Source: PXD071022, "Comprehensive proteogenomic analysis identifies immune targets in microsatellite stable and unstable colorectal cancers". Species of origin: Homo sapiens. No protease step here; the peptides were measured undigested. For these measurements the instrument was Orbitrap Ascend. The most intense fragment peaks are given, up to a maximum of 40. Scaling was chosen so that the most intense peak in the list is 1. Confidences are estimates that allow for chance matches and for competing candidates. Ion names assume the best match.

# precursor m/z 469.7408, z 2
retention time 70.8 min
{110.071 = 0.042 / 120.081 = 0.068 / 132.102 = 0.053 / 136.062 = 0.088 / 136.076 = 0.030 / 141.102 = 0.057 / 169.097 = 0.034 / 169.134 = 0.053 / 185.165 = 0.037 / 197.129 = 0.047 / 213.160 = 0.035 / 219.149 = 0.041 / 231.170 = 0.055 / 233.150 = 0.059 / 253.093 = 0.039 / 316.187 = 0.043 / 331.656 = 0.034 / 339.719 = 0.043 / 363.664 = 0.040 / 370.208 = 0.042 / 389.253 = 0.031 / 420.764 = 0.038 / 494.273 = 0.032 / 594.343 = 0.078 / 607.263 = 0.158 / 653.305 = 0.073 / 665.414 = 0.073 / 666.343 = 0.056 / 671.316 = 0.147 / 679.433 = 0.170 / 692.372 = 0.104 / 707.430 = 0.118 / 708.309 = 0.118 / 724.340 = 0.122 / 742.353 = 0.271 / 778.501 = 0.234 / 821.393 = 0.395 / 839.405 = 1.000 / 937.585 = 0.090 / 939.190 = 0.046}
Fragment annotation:
110.071  Imm-H
132.102  y1+
141.102  internal PA-CO
169.097  internal PA
169.134  a2+
197.129  b2+
233.150  y2+
253.093  internal DH
370.208  y3+
607.263  internal PAWDH
653.305  y5-H2O+
671.316  y5+
708.309  internal PAWDHT
724.340  y6-H2O+
742.353  y6+
821.393  y7-H2O+
839.405  y7+
Ranked matches: {"VPAWDHTL": "secure"}
Formula: C44H63N11O12; Monoisotopic mass: 937.4658 Da; Explained intensity: 63%; Order not shown by the fragments: W4-D5